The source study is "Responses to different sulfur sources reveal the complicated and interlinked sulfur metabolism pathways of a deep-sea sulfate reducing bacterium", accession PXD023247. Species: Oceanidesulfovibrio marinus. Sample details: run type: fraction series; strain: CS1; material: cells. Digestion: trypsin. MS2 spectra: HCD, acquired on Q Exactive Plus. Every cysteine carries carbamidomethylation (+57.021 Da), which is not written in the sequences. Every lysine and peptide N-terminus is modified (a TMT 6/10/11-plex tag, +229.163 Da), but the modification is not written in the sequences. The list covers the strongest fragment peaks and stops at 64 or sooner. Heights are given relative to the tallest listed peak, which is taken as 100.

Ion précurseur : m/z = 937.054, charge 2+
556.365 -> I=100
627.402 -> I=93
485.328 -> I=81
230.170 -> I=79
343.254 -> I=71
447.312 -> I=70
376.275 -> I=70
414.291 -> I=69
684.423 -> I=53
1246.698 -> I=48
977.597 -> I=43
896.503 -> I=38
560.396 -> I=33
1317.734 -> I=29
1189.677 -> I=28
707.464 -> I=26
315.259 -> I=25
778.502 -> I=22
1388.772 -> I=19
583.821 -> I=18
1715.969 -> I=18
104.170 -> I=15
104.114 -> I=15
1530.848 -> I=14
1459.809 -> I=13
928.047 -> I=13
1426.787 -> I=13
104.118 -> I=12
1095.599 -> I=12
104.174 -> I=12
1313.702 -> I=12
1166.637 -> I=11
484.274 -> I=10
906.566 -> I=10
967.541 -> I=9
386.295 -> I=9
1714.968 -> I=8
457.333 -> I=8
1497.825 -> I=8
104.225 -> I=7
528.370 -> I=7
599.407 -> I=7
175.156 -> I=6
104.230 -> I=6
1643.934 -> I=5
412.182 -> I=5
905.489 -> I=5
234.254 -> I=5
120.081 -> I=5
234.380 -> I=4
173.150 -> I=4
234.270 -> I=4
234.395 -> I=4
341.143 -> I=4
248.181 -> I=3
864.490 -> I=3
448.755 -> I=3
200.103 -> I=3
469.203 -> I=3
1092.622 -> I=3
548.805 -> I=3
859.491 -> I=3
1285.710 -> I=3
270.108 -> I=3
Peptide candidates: {"LAAAAGPDAQAFIAK": 0.99}
Modifications: only the fixed ones
Matched intensity: 87%
Cleavages seen: 14 of 14
Peptide ends: one end was not made by the enzyme
Matched peaks: imm F 120.081 | internal AQ 200.103 | cleaved tag 230.170 | internal GPD 270.108 | a1+ 315.259 | internal AGPD 341.143 | b1+ 343.254 | y1+ 376.275 | a2+ 386.295 | internal PDAQ 412.182 | b2+ 414.291 | y2+ 447.312 | a3+ 457.333 | b3+ 485.328 | a4+ 528.370 | b4+ 556.365 | y3+ 560.396 | a5+ 599.407 | b5+ 627.402 | b6+ 684.423 | y4+ 707.464 | y5+ 778.502 | b8+ 896.503 | y6+ 906.566 | precursor-H2O++ 928.047 | b9+ 967.541 | y7+ 977.597 | y8+ 1092.622 | b10+ 1095.599 | b11+ 1166.637 | y9+ 1189.677 | y10+ 1246.698 | a12+ 1285.710 | b12+ 1313.702 | y11+ 1317.734 | y12+ 1388.772 | b13+ 1426.787 | y13+ 1459.809 | b14+ 1497.825 | y14+ 1530.848